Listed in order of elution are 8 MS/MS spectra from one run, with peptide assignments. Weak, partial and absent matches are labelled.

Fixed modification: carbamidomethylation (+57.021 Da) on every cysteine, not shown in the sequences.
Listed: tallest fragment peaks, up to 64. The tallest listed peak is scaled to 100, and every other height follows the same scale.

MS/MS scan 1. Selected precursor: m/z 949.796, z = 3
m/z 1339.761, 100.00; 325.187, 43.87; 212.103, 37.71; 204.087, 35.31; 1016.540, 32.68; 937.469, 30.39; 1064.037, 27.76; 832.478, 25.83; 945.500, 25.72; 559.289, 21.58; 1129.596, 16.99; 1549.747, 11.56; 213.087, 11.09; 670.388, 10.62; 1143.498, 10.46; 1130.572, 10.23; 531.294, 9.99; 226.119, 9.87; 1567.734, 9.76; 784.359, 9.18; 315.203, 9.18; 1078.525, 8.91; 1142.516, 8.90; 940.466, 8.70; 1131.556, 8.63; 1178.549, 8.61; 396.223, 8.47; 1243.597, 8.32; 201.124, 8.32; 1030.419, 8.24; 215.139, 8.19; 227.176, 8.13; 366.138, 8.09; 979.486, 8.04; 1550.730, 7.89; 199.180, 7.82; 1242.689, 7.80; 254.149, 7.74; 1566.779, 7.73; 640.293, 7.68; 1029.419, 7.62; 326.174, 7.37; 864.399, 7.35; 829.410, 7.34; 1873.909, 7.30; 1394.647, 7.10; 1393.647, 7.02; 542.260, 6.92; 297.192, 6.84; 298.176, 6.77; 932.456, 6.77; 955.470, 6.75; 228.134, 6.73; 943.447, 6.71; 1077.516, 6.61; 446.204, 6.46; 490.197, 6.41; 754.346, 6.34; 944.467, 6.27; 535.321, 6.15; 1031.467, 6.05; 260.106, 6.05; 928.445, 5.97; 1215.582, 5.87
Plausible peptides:
1. VCAELM[Oxidation]PGVPQVGVFDTAFHQTMPAK selected as M+1 - high, 90%
Modified residues: oxidation on M6 | Cleavages seen: 7 of 25 | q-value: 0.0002 | Residues whose order the peaks leave open: V1-C2, A3-M6, P7-V9, P10-V12, G13-V14, F15-D16, T17-M23, P24-K26
Annotated peaks:
m/z 1339.761, 100.00 "unassigned"; 325.187, 43.87 "unassigned"; 212.103, 37.71 "unassigned"; 204.087, 35.31 "unassigned"; 1016.540, 32.68 "unassigned"; 937.469, 30.39 "y17 2+"; 1064.037, 27.76 "y20 2+"; 832.478, 25.83 "unassigned"; 945.500, 25.72 "unassigned"; 559.289, 21.58 "unassigned"; 1129.596, 16.99 "unassigned"; 1549.747, 11.56 "y14"; 213.087, 11.09 "unassigned"; 670.388, 10.62 "unassigned"; 1143.498, 10.46 "unassigned"; 1130.572, 10.23 "unassigned"; 531.294, 9.99 "unassigned"; 226.119, 9.87 "unassigned"; 1567.734, 9.76 "unassigned"; 784.359, 9.18 "unassigned"; 315.203, 9.18 "y3"; 1078.525, 8.91 "unassigned"; 1142.516, 8.90 "unassigned"; 940.466, 8.70 "unassigned"; 1131.556, 8.63 "y10"; 1178.549, 8.61 "unassigned"; 396.223, 8.47 "unassigned"; 1243.597, 8.32 "unassigned"; 201.124, 8.32 "y2-NH3"; 1030.419, 8.24 "unassigned"; 215.139, 8.19 "unassigned"; 227.176, 8.13 "unassigned"; 366.138, 8.09 "unassigned"; 979.486, 8.04 "unassigned"; 1550.730, 7.89 "unassigned"; 199.180, 7.82 "unassigned"; 1242.689, 7.80 "unassigned"; 254.149, 7.74 "unassigned"; 1566.779, 7.73 "unassigned"; 640.293, 7.68 "unassigned"; 1029.419, 7.62 "unassigned"; 326.174, 7.37 "unassigned"; 864.399, 7.35 "unassigned"; 829.410, 7.34 "unassigned"; 1873.909, 7.30 "y17"; 1394.647, 7.10 "y12 isotope"; 1393.647, 7.02 "y12"; 542.260, 6.92 "unassigned"; 297.192, 6.84 "y3-H2O"; 298.176, 6.77 "y3-NH3"; 932.456, 6.77 "unassigned"; 955.470, 6.75 "unassigned"; 228.134, 6.73 "unassigned"; 943.447, 6.71 "parent-H2O 3+"; 1077.516, 6.61 "b20-H2O 2+"; 446.204, 6.46 "unassigned"; 490.197, 6.41 "unassigned"; 754.346, 6.34 "unassigned"; 944.467, 6.27 "unassigned"; 535.321, 6.15 "unassigned"; 1031.467, 6.05 "unassigned"; 260.106, 6.05 "b2"; 928.445, 5.97 "y17-H2O 2+"; 1215.582, 5.87 "unassigned"

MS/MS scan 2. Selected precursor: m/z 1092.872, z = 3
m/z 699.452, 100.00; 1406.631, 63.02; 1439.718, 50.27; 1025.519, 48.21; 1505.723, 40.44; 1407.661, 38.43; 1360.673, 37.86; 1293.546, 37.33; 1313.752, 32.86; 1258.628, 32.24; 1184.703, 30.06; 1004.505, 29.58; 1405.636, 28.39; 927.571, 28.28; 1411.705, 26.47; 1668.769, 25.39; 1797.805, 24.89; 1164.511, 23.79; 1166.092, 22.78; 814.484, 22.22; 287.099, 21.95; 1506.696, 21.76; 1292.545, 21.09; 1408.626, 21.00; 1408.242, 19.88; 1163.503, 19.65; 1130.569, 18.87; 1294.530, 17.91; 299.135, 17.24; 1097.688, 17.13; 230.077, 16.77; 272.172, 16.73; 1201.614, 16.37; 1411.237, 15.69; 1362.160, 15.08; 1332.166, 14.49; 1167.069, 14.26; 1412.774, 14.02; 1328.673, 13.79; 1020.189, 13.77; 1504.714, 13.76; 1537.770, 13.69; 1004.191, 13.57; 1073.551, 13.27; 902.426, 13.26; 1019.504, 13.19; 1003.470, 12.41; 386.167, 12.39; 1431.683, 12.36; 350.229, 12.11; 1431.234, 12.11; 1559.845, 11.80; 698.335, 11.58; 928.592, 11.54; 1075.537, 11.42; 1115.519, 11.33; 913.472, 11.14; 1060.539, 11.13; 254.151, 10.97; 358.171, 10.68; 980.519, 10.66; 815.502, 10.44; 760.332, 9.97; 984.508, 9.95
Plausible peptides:
1. NSPVGTGFNAANGEWVDM[Oxidation]VESGIIDPVKVTR selected as M+1 - high, 95%
Modified residues: oxidation on M18 | Cleavages seen: 18 of 30 | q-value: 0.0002 | Residues whose order the peaks leave open: N1-S2, G5-T6, G13-E14, W15-D17, M18-V19, G22-I23, P26-R31
Annotated peaks:
m/z 699.452, 100.00 "y6"; 1406.631, 63.02 "unassigned"; 1439.718, 50.27 "y27 2+"; 1025.519, 48.21 "y29 3+"; 1505.723, 40.44 "unassigned"; 1407.661, 38.43 "unassigned"; 1360.673, 37.86 "y25 2+"; 1293.546, 37.33 "unassigned"; 1313.752, 32.86 "y12"; 1258.628, 32.24 "y23 2+"; 1184.703, 30.06 "y11"; 1004.505, 29.58 "unassigned"; 1405.636, 28.39 "unassigned"; 927.571, 28.28 "y8"; 1411.705, 26.47 "unassigned"; 1668.769, 25.39 "unassigned"; 1797.805, 24.89 "unassigned"; 1164.511, 23.79 "unassigned"; 1166.092, 22.78 "y21 2+"; 814.484, 22.22 "y7"; 287.099, 21.95 "unassigned"; 1506.696, 21.76 "unassigned"; 1292.545, 21.09 "unassigned"; 1408.626, 21.00 "unassigned"; 1408.242, 19.88 "unassigned"; 1163.503, 19.65 "unassigned"; 1130.569, 18.87 "y20 2+"; 1294.530, 17.91 "unassigned"; 299.135, 17.24 "b3"; 1097.688, 17.13 "y10"; 230.077, 16.77 "unassigned"; 272.172, 16.73 "unassigned"; 1201.614, 16.37 "y22 2+"; 1411.237, 15.69 "unassigned"; 1362.160, 15.08 "unassigned"; 1332.166, 14.49 "y24 2+"; 1167.069, 14.26 "unassigned"; 1412.774, 14.02 "unassigned"; 1328.673, 13.79 "y25-CH4SO 2+"; 1020.189, 13.77 "unassigned"; 1504.714, 13.76 "unassigned"; 1537.770, 13.69 "y29 2+"; 1004.191, 13.57 "unassigned"; 1073.551, 13.27 "y19 2+"; 902.426, 13.26 "unassigned"; 1019.504, 13.19 "unassigned"; 1003.470, 12.41 "unassigned"; 386.167, 12.39 "unassigned"; 1431.683, 12.36 "unassigned"; 350.229, 12.11 "y6 2+"; 1431.234, 12.11 "unassigned"; 1559.845, 11.80 "y14"; 698.335, 11.58 "unassigned"; 928.592, 11.54 "unassigned"; 1075.537, 11.42 "unassigned"; 1115.519, 11.33 "unassigned"; 913.472, 11.14 "unassigned"; 1060.539, 11.13 "unassigned"; 254.151, 10.97 "int(PVG)"; 358.171, 10.68 "unassigned"; 980.519, 10.66 "y17 2+"; 815.502, 10.44 "unassigned"; 760.332, 9.97 "unassigned"; 984.508, 9.95 "unassigned"

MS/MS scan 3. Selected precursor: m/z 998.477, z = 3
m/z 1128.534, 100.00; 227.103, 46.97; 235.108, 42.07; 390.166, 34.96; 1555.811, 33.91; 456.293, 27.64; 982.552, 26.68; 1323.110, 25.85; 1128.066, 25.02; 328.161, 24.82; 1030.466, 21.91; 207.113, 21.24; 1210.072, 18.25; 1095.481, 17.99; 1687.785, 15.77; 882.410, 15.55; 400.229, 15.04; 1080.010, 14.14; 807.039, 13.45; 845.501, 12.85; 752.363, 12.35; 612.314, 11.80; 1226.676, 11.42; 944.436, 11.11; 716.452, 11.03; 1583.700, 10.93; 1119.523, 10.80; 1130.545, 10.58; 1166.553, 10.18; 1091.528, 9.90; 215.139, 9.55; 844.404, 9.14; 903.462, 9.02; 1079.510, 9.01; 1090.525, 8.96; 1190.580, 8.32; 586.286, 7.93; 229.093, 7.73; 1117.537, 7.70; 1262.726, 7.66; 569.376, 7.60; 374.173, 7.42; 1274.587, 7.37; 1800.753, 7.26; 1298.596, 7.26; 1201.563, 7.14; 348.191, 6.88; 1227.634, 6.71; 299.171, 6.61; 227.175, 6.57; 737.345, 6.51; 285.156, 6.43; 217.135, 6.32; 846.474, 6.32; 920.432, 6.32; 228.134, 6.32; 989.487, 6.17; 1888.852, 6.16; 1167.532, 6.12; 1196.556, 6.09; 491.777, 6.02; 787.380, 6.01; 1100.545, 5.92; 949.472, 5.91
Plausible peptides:
1. AYIPEYPVGDAEDCADMIHEFLPIAR selected as M+1 - high, 90%
Modified residues: only the fixed ones | Cleavages seen: 15 of 25 | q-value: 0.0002 | Residues whose order the peaks leave open: A1-Y2, G9-D10, A11-E12, D13-D16, M17-I18, P23-R26
Annotated peaks:
m/z 1128.534, 100.00 "y20 2+"; 227.103, 46.97 "int(PE)"; 235.108, 42.07 "b2"; 390.166, 34.96 "int(PEY)"; 1555.811, 33.91 "unassigned"; 456.293, 27.64 "y4"; 982.552, 26.68 "y8"; 1323.110, 25.85 "y23 2+"; 1128.066, 25.02 "unassigned"; 328.161, 24.82 "unassigned"; 1030.466, 21.91 "y18 2+"; 207.113, 21.24 "a2"; 1210.072, 18.25 "y21 2+"; 1095.481, 17.99 "unassigned"; 1687.785, 15.77 "y14"; 882.410, 15.55 "y23 3+"; 400.229, 15.04 "unassigned"; 1080.010, 14.14 "y19 2+"; 807.039, 13.45 "unassigned"; 845.501, 12.85 "y7"; 752.363, 12.35 "unassigned"; 612.314, 11.80 "unassigned"; 1226.676, 11.42 "y10"; 944.436, 11.11 "y16 2+"; 716.452, 11.03 "y6"; 1583.700, 10.93 "unassigned"; 1119.523, 10.80 "y20-H2O 2+"; 1130.545, 10.58 "unassigned"; 1166.553, 10.18 "unassigned"; 1091.528, 9.90 "unassigned"; 215.139, 9.55 "unassigned"; 844.404, 9.14 "y14 2+"; 903.462, 9.02 "unassigned"; 1079.510, 9.01 "unassigned"; 1090.525, 8.96 "unassigned"; 1190.580, 8.32 "unassigned"; 586.286, 7.93 "int(PEYPV)"; 229.093, 7.73 "unassigned"; 1117.537, 7.70 "unassigned"; 1262.726, 7.66 "unassigned"; 569.376, 7.60 "y5"; 374.173, 7.42 "unassigned"; 1274.587, 7.37 "y22 2+"; 1800.753, 7.26 "unassigned"; 1298.596, 7.26 "unassigned"; 1201.563, 7.14 "y21-NH3 2+"; 348.191, 6.88 "b3"; 1227.634, 6.71 "unassigned"; 299.171, 6.61 "unassigned"; 227.175, 6.57 "unassigned"; 737.345, 6.51 "b6"; 285.156, 6.43 "unassigned"; 217.135, 6.32 "unassigned"; 846.474, 6.32 "unassigned"; 920.432, 6.32 "unassigned"; 228.134, 6.32 "unassigned"; 989.487, 6.17 "unassigned"; 1888.852, 6.16 "unassigned"; 1167.532, 6.12 "unassigned"; 1196.556, 6.09 "unassigned"; 491.777, 6.02 "y8 2+"; 787.380, 6.01 "unassigned"; 1100.545, 5.92 "unassigned"; 949.472, 5.91 "unassigned"

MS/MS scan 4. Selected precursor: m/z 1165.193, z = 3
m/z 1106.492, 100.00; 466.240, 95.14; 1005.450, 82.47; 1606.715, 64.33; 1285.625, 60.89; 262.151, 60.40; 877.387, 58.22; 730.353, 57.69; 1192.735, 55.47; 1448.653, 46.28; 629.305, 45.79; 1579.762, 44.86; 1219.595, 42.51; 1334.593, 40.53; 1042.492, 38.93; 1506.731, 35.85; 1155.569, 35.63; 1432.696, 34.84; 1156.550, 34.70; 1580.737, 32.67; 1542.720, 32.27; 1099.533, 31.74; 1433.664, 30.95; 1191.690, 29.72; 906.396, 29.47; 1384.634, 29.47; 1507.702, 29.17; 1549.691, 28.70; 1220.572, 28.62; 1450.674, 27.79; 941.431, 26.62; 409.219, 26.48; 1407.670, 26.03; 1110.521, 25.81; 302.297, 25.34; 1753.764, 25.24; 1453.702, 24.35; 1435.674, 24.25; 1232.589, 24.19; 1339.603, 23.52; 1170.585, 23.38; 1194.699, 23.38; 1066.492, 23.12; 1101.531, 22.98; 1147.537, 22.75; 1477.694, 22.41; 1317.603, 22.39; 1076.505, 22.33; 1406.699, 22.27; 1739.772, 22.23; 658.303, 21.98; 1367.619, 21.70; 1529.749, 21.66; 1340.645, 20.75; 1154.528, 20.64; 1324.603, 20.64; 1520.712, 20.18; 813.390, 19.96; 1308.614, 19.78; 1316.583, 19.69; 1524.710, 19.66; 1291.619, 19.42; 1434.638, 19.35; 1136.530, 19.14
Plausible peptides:
1. AALTADDIAKEADFFCFGTNDLTQM[Oxidation]TYGFSR selected as M+1 - very high, 99%
Modified residues: oxidation on M25 | Cleavages seen: 18 of 30 | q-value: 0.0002 | Residues whose order the peaks leave open: A1-D7, I8-A12, D21-L22, S30-R31
Annotated peaks:
m/z 1106.492, 100.00 "y9"; 466.240, 95.14 "y4"; 1005.450, 82.47 "y8"; 1606.715, 64.33 "y14"; 1285.625, 60.89 "b13"; 262.151, 60.40 "y2"; 877.387, 58.22 "y7"; 730.353, 57.69 "y6"; 1192.735, 55.47 "unassigned"; 1448.653, 46.28 "y12"; 629.305, 45.79 "y5"; 1579.762, 44.86 "b15"; 1219.595, 42.51 "unassigned"; 1334.593, 40.53 "y11"; 1042.492, 38.93 "y9-CH4SO"; 1506.731, 35.85 "unassigned"; 1155.569, 35.63 "unassigned"; 1432.696, 34.84 "b14"; 1156.550, 34.70 "unassigned"; 1580.737, 32.67 "unassigned"; 1542.720, 32.27 "y14-CH4SO"; 1099.533, 31.74 "unassigned"; 1433.664, 30.95 "unassigned"; 1191.690, 29.72 "unassigned"; 906.396, 29.47 "unassigned"; 1384.634, 29.47 "unassigned"; 1507.702, 29.17 "unassigned"; 1549.691, 28.70 "y13"; 1220.572, 28.62 "unassigned"; 1450.674, 27.79 "unassigned"; 941.431, 26.62 "unassigned"; 409.219, 26.48 "y3"; 1407.670, 26.03 "unassigned"; 1110.521, 25.81 "unassigned"; 302.297, 25.34 "unassigned"; 1753.764, 25.24 "y15"; 1453.702, 24.35 "unassigned"; 1435.674, 24.25 "unassigned"; 1232.589, 24.19 "unassigned"; 1339.603, 23.52 "unassigned"; 1170.585, 23.38 "b12"; 1194.699, 23.38 "unassigned"; 1066.492, 23.12 "unassigned"; 1101.531, 22.98 "unassigned"; 1147.537, 22.75 "unassigned"; 1477.694, 22.41 "unassigned"; 1317.603, 22.39 "unassigned"; 1076.505, 22.33 "unassigned"; 1406.699, 22.27 "unassigned"; 1739.772, 22.23 "b16"; 658.303, 21.98 "b7"; 1367.619, 21.70 "unassigned"; 1529.749, 21.66 "unassigned"; 1340.645, 20.75 "unassigned"; 1154.528, 20.64 "unassigned"; 1324.603, 20.64 "unassigned"; 1520.712, 20.18 "unassigned"; 813.390, 19.96 "y7-CH4SO"; 1308.614, 19.78 "b24 2+"; 1316.583, 19.69 "y11-H2O"; 1524.710, 19.66 "unassigned"; 1291.619, 19.42 "unassigned"; 1434.638, 19.35 "unassigned"; 1136.530, 19.14 "unassigned"

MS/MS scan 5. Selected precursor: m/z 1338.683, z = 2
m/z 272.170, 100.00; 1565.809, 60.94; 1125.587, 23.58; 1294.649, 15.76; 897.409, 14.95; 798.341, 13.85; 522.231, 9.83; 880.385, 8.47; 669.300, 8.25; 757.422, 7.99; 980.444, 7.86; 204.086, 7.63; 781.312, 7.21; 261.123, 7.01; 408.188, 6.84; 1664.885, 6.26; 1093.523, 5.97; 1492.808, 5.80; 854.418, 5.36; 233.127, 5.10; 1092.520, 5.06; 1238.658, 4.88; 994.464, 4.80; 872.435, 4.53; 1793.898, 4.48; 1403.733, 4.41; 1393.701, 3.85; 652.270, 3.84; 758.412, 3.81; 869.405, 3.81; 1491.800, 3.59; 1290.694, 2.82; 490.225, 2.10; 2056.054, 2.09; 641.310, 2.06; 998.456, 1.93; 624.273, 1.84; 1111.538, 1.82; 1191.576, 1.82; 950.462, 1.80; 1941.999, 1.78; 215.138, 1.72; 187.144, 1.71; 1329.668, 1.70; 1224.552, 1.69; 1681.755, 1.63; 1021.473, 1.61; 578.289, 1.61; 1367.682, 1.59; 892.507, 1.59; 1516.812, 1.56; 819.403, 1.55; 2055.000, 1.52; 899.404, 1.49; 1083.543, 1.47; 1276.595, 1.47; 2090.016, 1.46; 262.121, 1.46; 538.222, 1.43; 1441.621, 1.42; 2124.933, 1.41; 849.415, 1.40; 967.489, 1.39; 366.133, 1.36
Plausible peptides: none found

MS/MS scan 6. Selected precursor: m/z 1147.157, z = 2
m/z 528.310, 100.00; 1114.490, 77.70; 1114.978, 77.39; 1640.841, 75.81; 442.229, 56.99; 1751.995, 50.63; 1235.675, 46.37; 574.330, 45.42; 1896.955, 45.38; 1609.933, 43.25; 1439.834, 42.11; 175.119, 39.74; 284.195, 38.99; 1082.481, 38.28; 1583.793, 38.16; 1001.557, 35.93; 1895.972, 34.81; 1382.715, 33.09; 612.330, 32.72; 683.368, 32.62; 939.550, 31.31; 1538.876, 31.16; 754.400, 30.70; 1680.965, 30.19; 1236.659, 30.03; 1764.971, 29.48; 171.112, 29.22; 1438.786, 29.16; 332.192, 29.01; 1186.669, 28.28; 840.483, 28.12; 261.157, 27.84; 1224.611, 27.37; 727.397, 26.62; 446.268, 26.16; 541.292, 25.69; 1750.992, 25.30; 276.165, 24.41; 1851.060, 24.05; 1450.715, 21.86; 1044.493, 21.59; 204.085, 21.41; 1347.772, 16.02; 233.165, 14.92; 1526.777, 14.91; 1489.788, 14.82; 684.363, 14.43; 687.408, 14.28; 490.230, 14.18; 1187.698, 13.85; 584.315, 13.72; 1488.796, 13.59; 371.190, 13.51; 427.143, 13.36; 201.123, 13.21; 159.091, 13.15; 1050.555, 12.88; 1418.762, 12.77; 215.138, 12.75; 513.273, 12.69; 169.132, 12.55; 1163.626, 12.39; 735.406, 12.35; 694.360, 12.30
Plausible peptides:
1. GIEAAVAAAVEELKVIAQPVANK selected as M+2 - very high, 98%
Modified residues: none | Cleavages seen: 14 of 22 | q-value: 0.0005 | Residues whose order the peaks leave open: G1-I2, E3-A4, E11-K14, A17-Q18, P19-V20, N22-K23
Annotated peaks:
m/z 528.310, 100.00 "y5"; 1114.490, 77.70 "unassigned"; 1114.978, 77.39 "unassigned"; 1640.841, 75.81 "unassigned"; 442.229, 56.99 "b5"; 1751.995, 50.63 "y17 isotope"; 1235.675, 46.37 "unassigned"; 574.330, 45.42 "unassigned"; 1896.955, 45.38 "unassigned"; 1609.933, 43.25 "unassigned"; 1439.834, 42.11 "unassigned"; 175.119, 39.74 "unassigned"; 284.195, 38.99 "int(VIA)"; 1082.481, 38.28 "unassigned"; 1583.793, 38.16 "unassigned"; 1001.557, 35.93 "unassigned"; 1895.972, 34.81 "unassigned"; 1382.715, 33.09 "unassigned"; 612.330, 32.72 "b7"; 683.368, 32.62 "b8"; 939.550, 31.31 "y9"; 1538.876, 31.16 "unassigned"; 754.400, 30.70 "b9"; 1680.965, 30.19 "unassigned"; 1236.659, 30.03 "unassigned"; 1764.971, 29.48 "unassigned"; 171.112, 29.22 "b2"; 1438.786, 29.16 "y13"; 332.192, 29.01 "y3"; 1186.669, 28.28 "unassigned"; 840.483, 28.12 "y8"; 261.157, 27.84 "y2"; 1224.611, 27.37 "unassigned"; 727.397, 26.62 "y7"; 446.268, 26.16 "unassigned"; 541.292, 25.69 "b6"; 1750.992, 25.30 "y17"; 276.165, 24.41 "unassigned"; 1851.060, 24.05 "unassigned"; 1450.715, 21.86 "unassigned"; 1044.493, 21.59 "unassigned"; 204.085, 21.41 "unassigned"; 1347.772, 16.02 "unassigned"; 233.165, 14.92 "unassigned"; 1526.777, 14.91 "unassigned"; 1489.788, 14.82 "unassigned"; 684.363, 14.43 "unassigned"; 687.408, 14.28 "unassigned"; 490.230, 14.18 "unassigned"; 1187.698, 13.85 "unassigned"; 584.315, 13.72 "unassigned"; 1488.796, 13.59 "unassigned"; 371.190, 13.51 "b4"; 427.143, 13.36 "unassigned"; 201.123, 13.21 "unassigned"; 159.091, 13.15 "unassigned"; 1050.555, 12.88 "unassigned"; 1418.762, 12.77 "unassigned"; 215.138, 12.75 "unassigned"; 513.273, 12.69 "unassigned"; 169.132, 12.55 "unassigned"; 1163.626, 12.39 "unassigned"; 735.406, 12.35 "unassigned"; 694.360, 12.30 "unassigned"

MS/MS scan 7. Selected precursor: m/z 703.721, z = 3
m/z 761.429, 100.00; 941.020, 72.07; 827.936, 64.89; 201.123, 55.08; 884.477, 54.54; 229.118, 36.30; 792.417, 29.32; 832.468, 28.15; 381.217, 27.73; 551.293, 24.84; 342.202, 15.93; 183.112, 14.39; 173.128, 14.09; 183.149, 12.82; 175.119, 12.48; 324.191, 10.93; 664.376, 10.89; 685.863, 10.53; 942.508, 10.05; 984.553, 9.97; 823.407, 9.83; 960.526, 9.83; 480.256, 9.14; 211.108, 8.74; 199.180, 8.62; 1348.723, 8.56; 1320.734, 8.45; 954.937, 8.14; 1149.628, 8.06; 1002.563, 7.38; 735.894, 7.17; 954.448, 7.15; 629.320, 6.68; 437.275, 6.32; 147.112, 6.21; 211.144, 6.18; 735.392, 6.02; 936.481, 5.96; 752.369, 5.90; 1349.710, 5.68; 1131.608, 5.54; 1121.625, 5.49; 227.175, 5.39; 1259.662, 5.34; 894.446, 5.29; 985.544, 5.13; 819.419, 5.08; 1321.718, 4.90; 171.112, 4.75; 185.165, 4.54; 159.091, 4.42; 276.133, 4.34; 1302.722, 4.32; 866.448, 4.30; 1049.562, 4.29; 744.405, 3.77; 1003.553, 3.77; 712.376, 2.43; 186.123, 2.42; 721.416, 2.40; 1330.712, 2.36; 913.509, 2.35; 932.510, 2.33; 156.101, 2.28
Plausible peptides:
1. N[Deamidated]IIKAYGAELVLSDGTKGMK - low, 50%
2. NIIKAYGAELVLSDGTKGMK selected as M+1 - very low, 15%
The extra dalton could be deamidation or an isotope peak.
Annotated peaks (best match):
m/z 761.429, 100.00 "b7"; 941.020, 72.07 "y18 2+"; 827.936, 64.89 "unassigned"; 201.123, 55.08 "a2"; 884.477, 54.54 "y17 2+"; 229.118, 36.30 "b2"; 792.417, 29.32 "unassigned"; 832.468, 28.15 "b8"; 381.217, 27.73 "b7 2+"; 551.293, 24.84 "unassigned"; 342.202, 15.93 "b3"; 183.112, 14.39 "unassigned"; 173.128, 14.09 "unassigned"; 183.149, 12.82 "unassigned"; 175.119, 12.48 "unassigned"; 324.191, 10.93 "b3-H2O"; 664.376, 10.89 "unassigned"; 685.863, 10.53 "unassigned"; 942.508, 10.05 "unassigned"; 984.553, 9.97 "unassigned"; 823.407, 9.83 "y8"; 960.526, 9.83 "unassigned"; 480.256, 9.14 "unassigned"; 211.108, 8.74 "b2-H2O"; 199.180, 8.62 "unassigned"; 1348.723, 8.56 "y13"; 1320.734, 8.45 "unassigned"; 954.937, 8.14 "unassigned"; 1149.628, 8.06 "unassigned"; 1002.563, 7.38 "unassigned"; 735.894, 7.17 "b14-H2O 2+"; 954.448, 7.15 "unassigned"; 629.320, 6.68 "unassigned"; 437.275, 6.32 "unassigned"; 147.112, 6.21 "y1"; 211.144, 6.18 "unassigned"; 735.392, 6.02 "unassigned"; 936.481, 5.96 "y9"; 752.369, 5.90 "unassigned"; 1349.710, 5.68 "unassigned"; 1131.608, 5.54 "y11-NH3"; 1121.625, 5.49 "unassigned"; 227.175, 5.39 "int(II)"; 1259.662, 5.34 "y12-H2O"; 894.446, 5.29 "unassigned"; 985.544, 5.13 "unassigned"; 819.419, 5.08 "unassigned"; 1321.718, 4.90 "unassigned"; 171.112, 4.75 "unassigned"; 185.165, 4.54 "unassigned"; 159.091, 4.42 "unassigned"; 276.133, 4.34 "unassigned"; 1302.722, 4.32 "unassigned"; 866.448, 4.30 "unassigned"; 1049.562, 4.29 "unassigned"; 744.405, 3.77 "b7-NH3"; 1003.553, 3.77 "unassigned"; 712.376, 2.43 "unassigned"; 186.123, 2.42 "unassigned"; 721.416, 2.40 "unassigned"; 1330.712, 2.36 "y13-H2O"; 913.509, 2.35 "unassigned"; 932.510, 2.33 "y18-NH3 2+"; 156.101, 2.28 "unassigned"

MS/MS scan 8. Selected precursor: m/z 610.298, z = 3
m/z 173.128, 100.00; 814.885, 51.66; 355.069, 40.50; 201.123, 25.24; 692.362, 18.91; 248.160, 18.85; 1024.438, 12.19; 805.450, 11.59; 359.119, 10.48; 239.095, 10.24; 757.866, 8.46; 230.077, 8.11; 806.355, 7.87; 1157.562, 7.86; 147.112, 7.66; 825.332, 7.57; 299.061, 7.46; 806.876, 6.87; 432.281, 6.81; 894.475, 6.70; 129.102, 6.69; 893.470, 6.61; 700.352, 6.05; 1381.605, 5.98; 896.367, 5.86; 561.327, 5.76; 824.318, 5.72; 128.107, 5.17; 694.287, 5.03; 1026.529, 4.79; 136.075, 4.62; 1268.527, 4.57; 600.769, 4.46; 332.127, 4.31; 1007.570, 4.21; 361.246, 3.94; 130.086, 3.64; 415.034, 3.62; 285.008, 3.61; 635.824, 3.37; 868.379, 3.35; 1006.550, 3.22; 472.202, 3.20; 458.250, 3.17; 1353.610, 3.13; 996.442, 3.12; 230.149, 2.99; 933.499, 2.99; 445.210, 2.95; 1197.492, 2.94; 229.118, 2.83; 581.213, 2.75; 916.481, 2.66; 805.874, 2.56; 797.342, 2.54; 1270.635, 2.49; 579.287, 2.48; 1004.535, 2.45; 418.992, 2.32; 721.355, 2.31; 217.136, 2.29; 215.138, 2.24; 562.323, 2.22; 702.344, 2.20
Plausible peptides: not identified

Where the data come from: Enzymatic digestion was performed using trypsin.